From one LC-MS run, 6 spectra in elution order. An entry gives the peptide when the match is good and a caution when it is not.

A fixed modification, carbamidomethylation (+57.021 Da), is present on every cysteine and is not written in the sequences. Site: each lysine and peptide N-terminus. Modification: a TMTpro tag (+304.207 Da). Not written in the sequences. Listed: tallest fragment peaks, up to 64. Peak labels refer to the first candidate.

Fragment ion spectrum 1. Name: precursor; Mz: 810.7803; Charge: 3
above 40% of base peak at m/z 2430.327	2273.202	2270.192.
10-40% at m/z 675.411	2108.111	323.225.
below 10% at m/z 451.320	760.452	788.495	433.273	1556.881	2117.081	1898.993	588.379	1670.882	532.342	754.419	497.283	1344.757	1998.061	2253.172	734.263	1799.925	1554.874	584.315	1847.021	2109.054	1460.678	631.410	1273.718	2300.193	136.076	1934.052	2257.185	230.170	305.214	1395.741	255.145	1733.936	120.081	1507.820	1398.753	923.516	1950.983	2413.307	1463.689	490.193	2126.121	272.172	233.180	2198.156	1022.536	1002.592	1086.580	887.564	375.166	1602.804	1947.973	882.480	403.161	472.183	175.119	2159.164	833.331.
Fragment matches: y1 (175.12); y8 (1273.72); y10 (1507.82); y10^2 (754.42); y14 (1998.06); b1 (433.27); b5 (923.52); p (2430.33); imm F (120.08); tag ion (305.21)
Peptide call: QLETFHPTFKSHGHR (prob. 55%)

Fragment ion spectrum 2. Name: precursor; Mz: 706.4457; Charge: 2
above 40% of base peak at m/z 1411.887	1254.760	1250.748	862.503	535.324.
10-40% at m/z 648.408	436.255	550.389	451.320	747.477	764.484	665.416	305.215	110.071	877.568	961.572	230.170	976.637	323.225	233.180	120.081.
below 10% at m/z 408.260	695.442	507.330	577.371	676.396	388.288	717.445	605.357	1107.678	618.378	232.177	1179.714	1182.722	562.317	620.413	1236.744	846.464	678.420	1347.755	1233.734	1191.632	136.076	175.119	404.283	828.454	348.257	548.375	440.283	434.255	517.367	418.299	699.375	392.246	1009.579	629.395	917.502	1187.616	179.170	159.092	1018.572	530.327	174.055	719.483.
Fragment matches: -
Peptide call: unassigned

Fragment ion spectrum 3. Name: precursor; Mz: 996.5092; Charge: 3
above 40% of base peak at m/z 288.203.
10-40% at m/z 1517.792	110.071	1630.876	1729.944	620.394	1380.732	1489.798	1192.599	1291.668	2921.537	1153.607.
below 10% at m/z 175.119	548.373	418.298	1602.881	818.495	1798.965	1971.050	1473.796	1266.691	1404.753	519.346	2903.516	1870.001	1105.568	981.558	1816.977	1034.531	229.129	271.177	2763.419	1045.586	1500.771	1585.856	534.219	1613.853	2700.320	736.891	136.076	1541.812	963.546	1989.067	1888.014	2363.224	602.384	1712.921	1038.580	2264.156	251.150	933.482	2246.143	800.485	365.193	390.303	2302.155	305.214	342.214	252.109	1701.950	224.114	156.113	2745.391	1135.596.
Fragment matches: -
Peptide call: no confident match

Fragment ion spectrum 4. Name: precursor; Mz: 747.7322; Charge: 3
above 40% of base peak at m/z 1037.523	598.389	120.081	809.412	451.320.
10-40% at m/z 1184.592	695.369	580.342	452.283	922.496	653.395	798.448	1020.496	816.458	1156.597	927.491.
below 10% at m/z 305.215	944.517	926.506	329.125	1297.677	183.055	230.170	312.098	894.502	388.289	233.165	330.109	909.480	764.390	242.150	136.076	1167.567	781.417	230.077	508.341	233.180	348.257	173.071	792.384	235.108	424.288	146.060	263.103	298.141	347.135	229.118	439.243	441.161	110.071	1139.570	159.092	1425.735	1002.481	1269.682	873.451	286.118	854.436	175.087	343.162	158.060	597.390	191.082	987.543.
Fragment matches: -
Peptide call: unidentified

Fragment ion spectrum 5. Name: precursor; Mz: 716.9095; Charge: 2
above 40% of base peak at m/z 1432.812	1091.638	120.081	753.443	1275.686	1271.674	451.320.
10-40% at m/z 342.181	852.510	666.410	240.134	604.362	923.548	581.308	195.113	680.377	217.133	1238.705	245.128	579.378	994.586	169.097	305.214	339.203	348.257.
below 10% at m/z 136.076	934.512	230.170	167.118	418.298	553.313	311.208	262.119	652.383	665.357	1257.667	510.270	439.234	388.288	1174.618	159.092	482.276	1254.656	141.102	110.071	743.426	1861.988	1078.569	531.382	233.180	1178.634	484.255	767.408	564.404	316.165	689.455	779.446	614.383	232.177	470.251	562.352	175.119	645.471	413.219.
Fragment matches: -
Peptide call: no confident match

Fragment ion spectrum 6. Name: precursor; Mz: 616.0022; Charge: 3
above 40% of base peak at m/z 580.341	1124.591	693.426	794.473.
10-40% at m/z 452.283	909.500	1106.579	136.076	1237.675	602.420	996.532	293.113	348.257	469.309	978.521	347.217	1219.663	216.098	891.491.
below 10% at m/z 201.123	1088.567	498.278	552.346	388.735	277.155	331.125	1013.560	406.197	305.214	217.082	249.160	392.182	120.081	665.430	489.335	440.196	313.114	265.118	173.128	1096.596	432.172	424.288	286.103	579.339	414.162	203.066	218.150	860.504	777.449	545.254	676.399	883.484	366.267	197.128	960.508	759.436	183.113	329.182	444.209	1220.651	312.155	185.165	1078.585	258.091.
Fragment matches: -
Peptide call: unknown

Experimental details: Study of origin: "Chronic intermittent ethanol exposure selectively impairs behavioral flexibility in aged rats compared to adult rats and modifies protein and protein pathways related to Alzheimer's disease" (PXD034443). The sample material stems from Rattus norvegicus. Experimental condition: material: hippocampus; time: aged (70 weeks old at start); tmt mix: ethanol gavage and water gavage rats; fraction: 12. Peptides were generated by digestion with trypsin. Instrument = Q Exactive HF.